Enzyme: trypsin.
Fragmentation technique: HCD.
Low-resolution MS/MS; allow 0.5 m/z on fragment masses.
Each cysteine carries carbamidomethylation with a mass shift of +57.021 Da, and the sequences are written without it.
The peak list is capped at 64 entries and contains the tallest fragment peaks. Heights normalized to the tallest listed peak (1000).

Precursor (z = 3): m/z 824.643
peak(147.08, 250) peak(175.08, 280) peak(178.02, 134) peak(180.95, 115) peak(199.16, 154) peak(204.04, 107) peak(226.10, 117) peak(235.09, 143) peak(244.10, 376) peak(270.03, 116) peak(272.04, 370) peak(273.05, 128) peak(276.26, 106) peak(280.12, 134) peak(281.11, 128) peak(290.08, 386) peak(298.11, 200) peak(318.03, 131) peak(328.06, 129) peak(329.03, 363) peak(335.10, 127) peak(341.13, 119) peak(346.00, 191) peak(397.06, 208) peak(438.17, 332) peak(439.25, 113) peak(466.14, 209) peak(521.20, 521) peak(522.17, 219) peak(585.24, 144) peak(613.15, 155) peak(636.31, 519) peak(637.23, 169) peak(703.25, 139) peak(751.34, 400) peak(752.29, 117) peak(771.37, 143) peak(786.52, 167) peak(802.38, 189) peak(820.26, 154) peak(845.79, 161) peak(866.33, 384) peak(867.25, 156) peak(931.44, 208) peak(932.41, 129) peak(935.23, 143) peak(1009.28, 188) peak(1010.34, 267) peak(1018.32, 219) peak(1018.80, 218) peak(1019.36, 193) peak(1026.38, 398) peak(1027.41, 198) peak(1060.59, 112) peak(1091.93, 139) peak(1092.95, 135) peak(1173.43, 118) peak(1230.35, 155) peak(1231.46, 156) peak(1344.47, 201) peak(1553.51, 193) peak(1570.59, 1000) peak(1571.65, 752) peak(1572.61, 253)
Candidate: ECFPACHPENGFCDDDSVCR - very high, 99%
Modifications: only the fixed ones; Monoisotopic mass: 2470.9035 Da; Explained intensity: 50%; Backbone bonds with an ion: 13 of 19; Measured neutral mass: 2470.907 Da; Residues the ladder does not order: E1-C2, P4-H7, P8-E9, S17-V18
Ions assigned: y1 = 175.08, b2-H2O = 272.04, b2 = 290.08, y2 = 335.10, y4 = 521.20, y4 M+1 = 522.17, y5 = 636.31, y5 M+1 = 637.23, y6 = 751.34, y6 M+1 = 752.29, y7 = 866.33, y7 M+1 = 867.25, y17++ = 1018.32, y8 = 1026.38, y8 M+1 = 1027.41, b18-H2O++ = 1060.59, y18++ = 1091.93, y9 = 1173.43, y10 = 1230.35, y11 = 1344.47, y13-NH3 = 1553.51, y13 = 1570.59, y13 M+1 = 1571.65